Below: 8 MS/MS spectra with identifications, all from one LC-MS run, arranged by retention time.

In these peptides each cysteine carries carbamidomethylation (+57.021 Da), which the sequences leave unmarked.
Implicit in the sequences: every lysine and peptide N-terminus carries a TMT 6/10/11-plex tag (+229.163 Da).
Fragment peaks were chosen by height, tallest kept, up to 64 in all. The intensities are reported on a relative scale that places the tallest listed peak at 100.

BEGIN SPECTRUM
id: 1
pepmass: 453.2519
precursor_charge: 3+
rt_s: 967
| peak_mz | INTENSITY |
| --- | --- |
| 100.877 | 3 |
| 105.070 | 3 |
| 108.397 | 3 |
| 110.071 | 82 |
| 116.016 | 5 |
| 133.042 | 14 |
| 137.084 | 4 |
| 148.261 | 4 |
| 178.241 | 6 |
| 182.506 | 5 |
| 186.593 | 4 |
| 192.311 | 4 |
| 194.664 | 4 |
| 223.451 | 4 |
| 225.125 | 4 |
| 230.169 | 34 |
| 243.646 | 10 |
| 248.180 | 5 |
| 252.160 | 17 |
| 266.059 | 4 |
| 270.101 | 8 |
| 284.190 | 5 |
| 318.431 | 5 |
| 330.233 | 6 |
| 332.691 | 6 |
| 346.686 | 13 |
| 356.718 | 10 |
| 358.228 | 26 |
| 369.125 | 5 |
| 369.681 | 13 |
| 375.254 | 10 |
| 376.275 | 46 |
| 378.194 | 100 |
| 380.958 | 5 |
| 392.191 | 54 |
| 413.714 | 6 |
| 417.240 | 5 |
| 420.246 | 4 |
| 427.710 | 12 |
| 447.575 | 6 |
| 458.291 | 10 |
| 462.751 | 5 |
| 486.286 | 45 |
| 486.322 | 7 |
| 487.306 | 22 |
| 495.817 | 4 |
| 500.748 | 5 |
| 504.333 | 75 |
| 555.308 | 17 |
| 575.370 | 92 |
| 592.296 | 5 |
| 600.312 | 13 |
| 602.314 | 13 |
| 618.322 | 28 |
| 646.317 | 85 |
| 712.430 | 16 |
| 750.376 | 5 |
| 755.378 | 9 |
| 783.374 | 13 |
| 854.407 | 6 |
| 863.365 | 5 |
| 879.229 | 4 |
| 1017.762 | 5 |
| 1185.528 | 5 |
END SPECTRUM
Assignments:
y1 +K: 376.275
y2 +Q: 504.333
y3 +A: 575.370
y4 +H: 712.430
y4 2+: 356.718
b1 +Q: 358.228
b2 +Q: 486.286
b3 +C: 646.317
b4 +H: 783.374
b4 2+: 392.191
b5 +A: 854.407
b5 2+: 427.710
y2-H2O: 486.322
y2-NH3: 487.306
a1: 330.233
a2: 458.291
a3: 618.322
a4: 755.378
p-NH3 3+: 447.575
immonium H: 110.071
immonium C(cam): 133.042
intact tag: 230.169
Peptide: QQCHAQK
Estimated confidence: 0.99
Share of listed intensity explained: 66%; Organism: Felis catus; Order taken from the database: none

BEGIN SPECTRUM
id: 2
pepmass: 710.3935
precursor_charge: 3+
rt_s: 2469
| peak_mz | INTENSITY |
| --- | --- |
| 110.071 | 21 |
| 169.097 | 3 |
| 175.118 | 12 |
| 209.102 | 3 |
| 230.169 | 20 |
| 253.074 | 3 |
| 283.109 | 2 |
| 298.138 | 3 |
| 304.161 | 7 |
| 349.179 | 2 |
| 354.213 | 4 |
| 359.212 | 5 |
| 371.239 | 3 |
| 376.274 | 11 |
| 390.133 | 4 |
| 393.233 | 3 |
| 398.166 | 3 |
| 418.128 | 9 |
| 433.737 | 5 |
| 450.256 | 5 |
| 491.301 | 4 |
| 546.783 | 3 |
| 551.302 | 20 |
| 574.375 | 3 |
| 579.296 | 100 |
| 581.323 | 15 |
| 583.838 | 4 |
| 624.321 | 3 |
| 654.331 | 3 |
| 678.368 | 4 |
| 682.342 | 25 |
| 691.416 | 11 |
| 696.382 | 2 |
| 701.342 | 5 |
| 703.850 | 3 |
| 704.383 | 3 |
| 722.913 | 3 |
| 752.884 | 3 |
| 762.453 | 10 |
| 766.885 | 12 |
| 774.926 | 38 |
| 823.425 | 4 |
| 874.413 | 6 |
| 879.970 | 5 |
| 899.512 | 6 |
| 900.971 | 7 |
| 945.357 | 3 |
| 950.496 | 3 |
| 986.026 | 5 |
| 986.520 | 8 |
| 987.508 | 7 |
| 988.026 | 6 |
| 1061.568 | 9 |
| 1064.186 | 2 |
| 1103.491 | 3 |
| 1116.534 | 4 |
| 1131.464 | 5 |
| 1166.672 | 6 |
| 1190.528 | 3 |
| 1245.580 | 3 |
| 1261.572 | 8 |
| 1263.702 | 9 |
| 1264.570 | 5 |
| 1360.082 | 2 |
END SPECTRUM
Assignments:
y1 +R: 175.118
y3 +PV: 371.239
y12: 1263.702
y14 2+ +ER: 774.926
y16 2+ +HD: 900.971
b3 +VHD: 581.323
b5 2+ +ER: 433.737
b7 2+ +PE: 546.783
b10 2+ +ASG: 654.331
b12 2+ +PQ: 766.885
b13 2+ +L: 823.425
b14 2+ +L: 879.970
y3-NH3: 354.213
p-H2O 3+: 704.383
PEA internal: 298.138
immonium H: 110.071
intact tag: 230.169
Peptide: VHDERPEASGPQLLPVR
Estimated confidence: 0.99
Share of listed intensity explained: 32%; Organism: Felis catus; Order taken from the database: H2-D3, E4-R5, P6-E7, A8-G10, P11-Q12, P15-V16

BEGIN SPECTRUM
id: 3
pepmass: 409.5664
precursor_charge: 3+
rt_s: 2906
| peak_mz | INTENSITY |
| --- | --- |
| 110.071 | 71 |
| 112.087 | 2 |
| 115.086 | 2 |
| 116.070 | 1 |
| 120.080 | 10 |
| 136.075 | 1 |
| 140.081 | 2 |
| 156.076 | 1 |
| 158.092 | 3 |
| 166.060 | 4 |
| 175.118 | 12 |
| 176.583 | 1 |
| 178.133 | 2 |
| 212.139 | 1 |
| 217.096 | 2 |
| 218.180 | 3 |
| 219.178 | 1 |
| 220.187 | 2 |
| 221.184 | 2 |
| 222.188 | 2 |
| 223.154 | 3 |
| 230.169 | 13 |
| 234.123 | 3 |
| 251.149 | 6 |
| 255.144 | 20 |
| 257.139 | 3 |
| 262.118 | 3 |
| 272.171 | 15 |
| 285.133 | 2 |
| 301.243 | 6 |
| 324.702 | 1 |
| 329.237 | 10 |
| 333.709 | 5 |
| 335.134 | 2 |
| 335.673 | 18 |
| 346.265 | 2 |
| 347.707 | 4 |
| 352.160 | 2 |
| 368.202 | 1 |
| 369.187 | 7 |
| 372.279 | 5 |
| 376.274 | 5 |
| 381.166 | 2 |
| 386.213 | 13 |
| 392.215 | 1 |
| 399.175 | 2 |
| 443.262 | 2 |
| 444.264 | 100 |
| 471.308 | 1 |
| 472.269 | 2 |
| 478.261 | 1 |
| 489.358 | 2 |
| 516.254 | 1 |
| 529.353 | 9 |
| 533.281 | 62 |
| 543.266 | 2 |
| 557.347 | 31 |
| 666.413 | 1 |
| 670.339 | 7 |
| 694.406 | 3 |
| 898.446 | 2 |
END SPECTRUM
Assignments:
y1 +R: 175.118
y2 +P: 272.171
y3 +N: 386.213
y4 +F: 533.281
y5 +H: 670.339
y5 2+: 335.673
y6 2+ +L: 392.215
y7 +D: 898.446
b1 +V: 329.237
b2 +D: 444.264
b3 +L: 557.347
b4 +H: 694.406
b4 2+: 347.707
b6 2+ +FN: 478.261
y1-NH3: 158.092
y2-NH3: 255.144
y3-H2O: 368.202
y3-NH3: 369.187
y4-NH3: 516.254
a1: 301.243
a3: 529.353
a4: 666.413
LH-CO internal: 223.154
FN-CO internal: 234.123
LH internal: 251.149
HF-CO internal: 257.139
FN internal: 262.118
HF internal: 285.133
HFN internal: 399.175
immonium H: 110.071
immonium R-NH3: 112.087
immonium F: 120.080
intact tag: 230.169
Peptide: VDLHFNPR
Estimated confidence: 0.99
Share of listed intensity explained: 88%; Organism: Felis catus; Order taken from the database: none

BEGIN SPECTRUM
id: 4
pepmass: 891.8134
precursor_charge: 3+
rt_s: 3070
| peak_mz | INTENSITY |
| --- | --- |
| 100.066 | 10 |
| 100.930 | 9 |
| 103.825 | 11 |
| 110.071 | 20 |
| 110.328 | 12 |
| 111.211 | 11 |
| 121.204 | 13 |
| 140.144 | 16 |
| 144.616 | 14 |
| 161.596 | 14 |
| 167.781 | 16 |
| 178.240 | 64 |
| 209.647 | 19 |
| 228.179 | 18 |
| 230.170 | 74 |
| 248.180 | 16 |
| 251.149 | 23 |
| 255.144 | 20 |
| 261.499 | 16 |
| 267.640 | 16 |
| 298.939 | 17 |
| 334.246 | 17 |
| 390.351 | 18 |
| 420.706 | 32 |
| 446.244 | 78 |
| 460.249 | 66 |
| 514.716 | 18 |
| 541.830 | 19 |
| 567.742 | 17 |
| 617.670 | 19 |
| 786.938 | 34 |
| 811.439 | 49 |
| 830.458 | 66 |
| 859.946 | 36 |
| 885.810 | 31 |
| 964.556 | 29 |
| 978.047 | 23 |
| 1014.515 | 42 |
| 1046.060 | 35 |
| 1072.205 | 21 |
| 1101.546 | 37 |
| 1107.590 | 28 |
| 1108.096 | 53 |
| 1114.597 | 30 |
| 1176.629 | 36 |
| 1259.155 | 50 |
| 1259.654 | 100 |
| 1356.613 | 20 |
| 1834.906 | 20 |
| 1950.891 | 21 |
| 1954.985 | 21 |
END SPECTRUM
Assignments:
y4: 460.249
y10: 1014.515
y11 +S: 1101.546
y13 2+ +YK: 811.439
y18 2+: 1046.060
y19 2+ +H: 1114.597
b2 +TD: 446.244
b6 2+: 420.706
b10 2+: 786.938
b11 2+ +S: 830.458
b14 2+ +PVV: 978.047
b17 2+ +SGD: 1107.590
y2-NH3: 255.144
p-H2O 3+: 885.810
immonium H: 110.071
intact tag: 230.170
b17 2+ iso1: 1108.096
Peptide: TDHGAEIVYKSPVVSGDTSPR
Estimated confidence: 0.90
Share of listed intensity explained: 48%; Organism: Felis catus; Order taken from the database: T1-D2, G4-E6, I7-V8, Y9-K10, P12-V14, S15-D17, T18-R21

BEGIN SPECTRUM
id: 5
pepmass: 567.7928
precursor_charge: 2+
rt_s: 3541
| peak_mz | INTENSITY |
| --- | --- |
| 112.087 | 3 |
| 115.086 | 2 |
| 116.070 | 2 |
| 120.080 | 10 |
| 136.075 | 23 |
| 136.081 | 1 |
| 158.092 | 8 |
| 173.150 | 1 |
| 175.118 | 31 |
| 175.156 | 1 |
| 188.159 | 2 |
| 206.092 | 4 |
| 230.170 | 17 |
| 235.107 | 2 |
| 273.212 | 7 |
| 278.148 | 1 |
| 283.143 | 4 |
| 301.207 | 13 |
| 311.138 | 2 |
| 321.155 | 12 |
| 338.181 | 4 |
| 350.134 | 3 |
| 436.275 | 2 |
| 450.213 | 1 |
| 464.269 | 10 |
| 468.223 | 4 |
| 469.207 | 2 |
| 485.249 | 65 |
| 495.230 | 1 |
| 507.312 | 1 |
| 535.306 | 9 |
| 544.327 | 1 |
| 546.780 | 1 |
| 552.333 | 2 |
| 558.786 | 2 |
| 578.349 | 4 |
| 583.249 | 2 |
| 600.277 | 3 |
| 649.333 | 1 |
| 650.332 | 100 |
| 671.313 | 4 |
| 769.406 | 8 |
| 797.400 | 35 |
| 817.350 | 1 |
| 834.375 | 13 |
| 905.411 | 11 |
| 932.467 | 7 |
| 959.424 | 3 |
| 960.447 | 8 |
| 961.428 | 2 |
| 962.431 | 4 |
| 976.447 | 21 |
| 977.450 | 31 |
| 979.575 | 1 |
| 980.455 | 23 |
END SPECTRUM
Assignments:
y1 +R: 175.118
y2 +Y: 338.181
y3 +F: 485.249
y4 +D: 600.277
y5 +A: 671.313
y6 +Y: 834.375
b1 +A: 301.207
b2 +Y: 464.269
b3 +A: 535.306
b4 +D: 650.332
b5 +F: 797.400
y1-NH3: 158.092
y2-NH3: 321.155
y3-NH3: 468.223
y4-NH3: 583.249
y6-NH3: 817.350
a1: 273.212
a2: 436.275
a3: 507.312
a5: 769.406
p-H2O 2+: 558.786
YA internal: 235.107
FY-CO internal: 283.143
FY internal: 311.138
YAD internal: 350.134
immonium R-NH3: 112.087
immonium F: 120.080
immonium Y: 136.075
intact tag: 230.170
Peptide: AYADFYR
Estimated confidence: 0.99
Share of listed intensity explained: 74%; Order taken from the database: none

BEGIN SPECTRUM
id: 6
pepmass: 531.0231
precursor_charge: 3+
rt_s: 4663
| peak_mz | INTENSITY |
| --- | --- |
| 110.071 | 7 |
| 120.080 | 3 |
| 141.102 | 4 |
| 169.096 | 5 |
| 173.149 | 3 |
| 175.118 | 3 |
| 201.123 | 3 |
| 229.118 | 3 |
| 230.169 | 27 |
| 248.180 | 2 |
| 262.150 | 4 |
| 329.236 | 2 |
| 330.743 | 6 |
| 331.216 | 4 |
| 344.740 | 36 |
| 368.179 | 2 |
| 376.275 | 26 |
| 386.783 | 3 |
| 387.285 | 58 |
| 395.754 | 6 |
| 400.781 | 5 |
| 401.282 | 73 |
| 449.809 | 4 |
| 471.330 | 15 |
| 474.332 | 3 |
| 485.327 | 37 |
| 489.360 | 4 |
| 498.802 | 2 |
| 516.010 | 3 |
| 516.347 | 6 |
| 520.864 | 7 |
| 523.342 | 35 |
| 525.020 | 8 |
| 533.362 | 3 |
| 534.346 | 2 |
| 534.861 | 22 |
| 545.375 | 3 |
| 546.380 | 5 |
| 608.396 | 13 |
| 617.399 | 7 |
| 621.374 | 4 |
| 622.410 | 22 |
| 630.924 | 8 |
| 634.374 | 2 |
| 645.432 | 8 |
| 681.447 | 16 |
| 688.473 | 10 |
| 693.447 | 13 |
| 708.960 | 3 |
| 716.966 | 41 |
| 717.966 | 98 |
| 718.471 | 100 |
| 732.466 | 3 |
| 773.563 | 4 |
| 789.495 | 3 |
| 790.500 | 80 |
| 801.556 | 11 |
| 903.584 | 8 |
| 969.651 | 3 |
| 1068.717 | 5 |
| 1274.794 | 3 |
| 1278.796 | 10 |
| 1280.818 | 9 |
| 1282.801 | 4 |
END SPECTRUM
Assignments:
y1 +K: 376.275
y2 +F: 523.342
y3 +V: 622.410
y4 +A: 693.447
y5 +P: 790.500
y5 2+: 395.754
y6 +I: 903.584
y7 2+ +K: 630.924
b1 +T: 331.216
b2 +K: 688.473
b2 2+: 344.740
b3 +I: 801.556
b3 2+: 401.282
b4 2+ +P: 449.809
b5 +A: 969.651
b5 2+: 485.327
b6 +V: 1068.717
b6 2+: 534.861
b7 2+ +F: 608.396
a3: 773.563
p-H2O 3+: 525.020
PA-CO internal: 141.102
PA internal: 169.096
immonium F: 120.080
intact tag: 230.169
Peptide: TKIPAVFK
Estimated confidence: 0.99
Share of listed intensity explained: 50%; Organism: Bos taurus; Order taken from the database: none

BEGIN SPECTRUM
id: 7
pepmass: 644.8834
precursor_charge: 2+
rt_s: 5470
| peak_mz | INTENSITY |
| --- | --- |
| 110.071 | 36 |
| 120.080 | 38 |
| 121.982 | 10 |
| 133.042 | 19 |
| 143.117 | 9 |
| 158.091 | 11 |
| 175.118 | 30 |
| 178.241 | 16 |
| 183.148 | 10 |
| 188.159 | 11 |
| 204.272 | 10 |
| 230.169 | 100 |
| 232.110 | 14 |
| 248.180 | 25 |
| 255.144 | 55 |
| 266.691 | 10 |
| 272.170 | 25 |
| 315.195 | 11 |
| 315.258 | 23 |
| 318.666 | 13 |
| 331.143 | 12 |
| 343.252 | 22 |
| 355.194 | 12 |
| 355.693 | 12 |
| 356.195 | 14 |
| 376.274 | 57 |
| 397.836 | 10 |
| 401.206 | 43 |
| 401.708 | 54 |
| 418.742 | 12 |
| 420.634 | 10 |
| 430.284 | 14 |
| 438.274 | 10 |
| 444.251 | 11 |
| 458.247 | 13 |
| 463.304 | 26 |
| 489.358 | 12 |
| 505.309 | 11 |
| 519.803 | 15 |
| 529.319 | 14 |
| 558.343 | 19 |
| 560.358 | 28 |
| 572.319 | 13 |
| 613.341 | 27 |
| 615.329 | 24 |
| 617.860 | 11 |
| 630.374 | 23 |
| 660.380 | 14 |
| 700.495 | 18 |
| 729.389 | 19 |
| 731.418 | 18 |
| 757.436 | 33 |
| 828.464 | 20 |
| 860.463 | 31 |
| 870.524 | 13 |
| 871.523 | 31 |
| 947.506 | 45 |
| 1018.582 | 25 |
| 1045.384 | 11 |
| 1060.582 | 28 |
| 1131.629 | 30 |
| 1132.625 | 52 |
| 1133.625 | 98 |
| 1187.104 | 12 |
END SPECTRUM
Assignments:
y1 +R: 175.118
y2 +P: 272.170
y5 +QLF: 660.380
y6 +A: 731.418
b1 +L: 343.252
b2 +S: 430.284
b3 +Q: 558.343
b5 +AQ: 757.436
b6 +L: 870.524
y1-NH3: 158.091
y2-NH3: 255.144
a1: 315.258
immonium F: 120.080
intact tag: 230.169
Peptide: LSQAQLFPR
Estimated confidence: 0.99
Share of listed intensity explained: 28%; Organism: Felis catus; Order taken from the database: none

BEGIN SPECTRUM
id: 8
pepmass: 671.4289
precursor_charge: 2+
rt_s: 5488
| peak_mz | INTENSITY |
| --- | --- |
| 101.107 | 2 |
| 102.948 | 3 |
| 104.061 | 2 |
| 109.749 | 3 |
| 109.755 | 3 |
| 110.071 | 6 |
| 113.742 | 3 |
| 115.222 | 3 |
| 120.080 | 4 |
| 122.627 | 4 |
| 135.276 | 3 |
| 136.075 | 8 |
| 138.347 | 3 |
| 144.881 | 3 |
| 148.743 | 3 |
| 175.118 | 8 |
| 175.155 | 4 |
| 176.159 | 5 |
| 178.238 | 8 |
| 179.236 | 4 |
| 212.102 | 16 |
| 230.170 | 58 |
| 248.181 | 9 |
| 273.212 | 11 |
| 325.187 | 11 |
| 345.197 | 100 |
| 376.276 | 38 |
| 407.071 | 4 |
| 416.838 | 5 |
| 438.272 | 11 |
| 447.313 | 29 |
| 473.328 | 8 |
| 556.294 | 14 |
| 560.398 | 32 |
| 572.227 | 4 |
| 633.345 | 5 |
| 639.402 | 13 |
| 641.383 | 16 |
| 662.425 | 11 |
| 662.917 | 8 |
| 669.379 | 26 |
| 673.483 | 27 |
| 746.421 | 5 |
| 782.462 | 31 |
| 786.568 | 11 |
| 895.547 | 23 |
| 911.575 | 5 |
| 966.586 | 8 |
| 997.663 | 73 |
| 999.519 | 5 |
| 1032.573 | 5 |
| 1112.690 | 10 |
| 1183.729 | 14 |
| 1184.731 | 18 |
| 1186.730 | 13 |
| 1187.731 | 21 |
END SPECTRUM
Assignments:
y1 +K: 376.276
y2 +A: 447.313
y3 +I: 560.398
y4 +I: 673.483
y5 +I: 786.568
y7 +PN: 997.663
b1 +D: 345.197
b3 +PN: 556.294
b4 +I: 669.379
b5 +I: 782.462
b6 +I: 895.547
b7 +A: 966.586
a4: 641.383
p-H2O 2+: 662.425
p-NH3 2+: 662.917
PN internal: 212.102
PNI internal: 325.187
PNII internal: 438.272
intact tag: 230.170
Peptide: DPNIIIAK
Estimated confidence: 0.99
Share of listed intensity explained: 70%; Organism: Felis catus; Order taken from the database: P2-N3

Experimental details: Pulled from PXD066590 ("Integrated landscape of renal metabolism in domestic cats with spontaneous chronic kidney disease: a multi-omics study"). Biological source: Felis catus. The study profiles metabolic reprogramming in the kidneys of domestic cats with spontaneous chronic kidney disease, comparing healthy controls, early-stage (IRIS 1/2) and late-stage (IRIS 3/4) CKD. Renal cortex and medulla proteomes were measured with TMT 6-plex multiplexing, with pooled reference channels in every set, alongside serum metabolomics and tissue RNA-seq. Experimental condition: material: kidney cortex. Digestion of the proteins employed trypsin. Tandem mass spectra were obtained on Orbitrap Fusion Lumos.